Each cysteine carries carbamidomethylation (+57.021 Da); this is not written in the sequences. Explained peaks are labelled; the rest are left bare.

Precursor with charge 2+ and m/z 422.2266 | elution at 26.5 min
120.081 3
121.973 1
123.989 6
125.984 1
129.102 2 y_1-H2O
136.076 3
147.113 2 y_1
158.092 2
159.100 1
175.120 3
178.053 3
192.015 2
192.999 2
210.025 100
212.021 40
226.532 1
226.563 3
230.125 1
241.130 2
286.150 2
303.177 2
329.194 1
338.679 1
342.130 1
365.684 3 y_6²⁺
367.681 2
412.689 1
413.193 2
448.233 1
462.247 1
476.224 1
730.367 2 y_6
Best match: LPEDIEK 80%

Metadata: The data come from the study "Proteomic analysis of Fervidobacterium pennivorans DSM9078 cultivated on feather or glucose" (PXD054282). Sample origin: Fervidobacterium pennivorans DSM 9078. Experimental condition: strain: DSM 9078; genome: CP003260. Enzymatic digestion was performed using trypsin. Acquisition instrument: Orbitrap Exploris 480.